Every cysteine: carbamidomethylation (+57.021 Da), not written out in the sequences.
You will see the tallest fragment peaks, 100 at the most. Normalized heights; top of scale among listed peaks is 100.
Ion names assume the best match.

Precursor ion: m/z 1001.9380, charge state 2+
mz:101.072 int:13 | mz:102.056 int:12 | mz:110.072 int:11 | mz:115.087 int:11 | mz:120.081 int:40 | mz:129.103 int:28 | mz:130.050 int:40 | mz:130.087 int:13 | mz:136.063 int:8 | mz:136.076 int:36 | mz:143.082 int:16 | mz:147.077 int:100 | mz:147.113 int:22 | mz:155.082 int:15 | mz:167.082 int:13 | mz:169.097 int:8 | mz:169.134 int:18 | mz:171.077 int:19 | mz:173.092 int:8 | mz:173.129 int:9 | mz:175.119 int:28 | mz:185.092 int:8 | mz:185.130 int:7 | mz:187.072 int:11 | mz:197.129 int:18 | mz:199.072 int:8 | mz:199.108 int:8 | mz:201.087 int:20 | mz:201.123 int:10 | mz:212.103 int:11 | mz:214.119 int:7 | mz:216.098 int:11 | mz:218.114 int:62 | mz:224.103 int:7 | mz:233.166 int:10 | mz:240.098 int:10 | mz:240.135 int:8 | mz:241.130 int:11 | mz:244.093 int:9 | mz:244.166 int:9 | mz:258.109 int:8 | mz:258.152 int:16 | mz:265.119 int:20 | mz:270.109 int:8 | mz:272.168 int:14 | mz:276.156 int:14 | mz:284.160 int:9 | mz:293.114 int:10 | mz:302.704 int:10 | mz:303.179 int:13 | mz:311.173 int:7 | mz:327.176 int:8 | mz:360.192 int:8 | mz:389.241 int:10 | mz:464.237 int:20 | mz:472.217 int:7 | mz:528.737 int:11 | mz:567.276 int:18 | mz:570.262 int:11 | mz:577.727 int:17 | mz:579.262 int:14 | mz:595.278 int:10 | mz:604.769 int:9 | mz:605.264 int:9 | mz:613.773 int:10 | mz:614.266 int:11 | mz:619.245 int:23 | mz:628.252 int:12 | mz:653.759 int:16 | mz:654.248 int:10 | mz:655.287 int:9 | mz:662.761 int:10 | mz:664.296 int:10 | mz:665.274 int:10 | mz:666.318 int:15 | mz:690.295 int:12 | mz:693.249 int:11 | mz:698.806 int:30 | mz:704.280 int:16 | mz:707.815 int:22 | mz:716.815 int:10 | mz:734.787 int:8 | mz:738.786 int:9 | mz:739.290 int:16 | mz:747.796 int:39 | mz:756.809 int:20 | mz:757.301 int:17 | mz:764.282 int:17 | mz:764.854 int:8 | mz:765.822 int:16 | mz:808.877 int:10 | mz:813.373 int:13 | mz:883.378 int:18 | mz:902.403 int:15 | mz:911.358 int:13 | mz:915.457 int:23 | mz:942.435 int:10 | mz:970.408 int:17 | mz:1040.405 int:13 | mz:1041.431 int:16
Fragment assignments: 147.077 y1, 218.114 y2, 360.192 y4, 258.152 b2, 693.249 b5, 764.282 b6, 911.358 b7, 1040.405 b8, 577.727 b9^2, 628.252 b10^2, 130.050 y1-NH3, 201.087 y2-NH3, 241.130 b2-NH3, 327.176 b3-H3PO4, 464.237 b4-H3PO4, 595.278 b5-H3PO4, 666.318 b6-H3PO4, 813.373 b7-H3PO4, 942.435 b8-H3PO4, 528.737 b9-H3PO4^2, 579.262 b10-H3PO4^2, 619.245 b10-H2O^2, 662.761 b11-H2O^2, 716.815 b13-H3PO4^2, 756.809 b13-H2O^2, 757.301 b13-NH3^2, 808.877 b15-H3PO4^2, 214.119 internal AAA, 101.072 Q immonium, 102.056 E immonium, 110.072 H immonium, 120.081 F immonium
Best candidate: TRS(ph)HMAFENTSTSIAAAQ, probability 90%; else T(ph)RSHMAFENTSTSIAAAQ, probability 10%
Localization is not certain.
Formula: C79H128N25O32PS
Precursor error: -0.1 ppm
Share of listed intensity explained: 40%
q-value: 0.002
Species: Neurospora crassa

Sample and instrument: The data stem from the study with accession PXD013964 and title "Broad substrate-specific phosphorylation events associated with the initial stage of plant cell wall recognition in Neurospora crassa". The biological source of the sample is Neurospora crassa. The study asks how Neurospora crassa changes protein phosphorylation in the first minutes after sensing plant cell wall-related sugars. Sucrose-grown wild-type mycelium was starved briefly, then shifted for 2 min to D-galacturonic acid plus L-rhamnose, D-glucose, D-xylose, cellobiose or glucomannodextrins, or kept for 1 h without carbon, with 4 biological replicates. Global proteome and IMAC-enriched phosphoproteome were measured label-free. The sample was digested using trypsin. MS instrument: Q Exactive.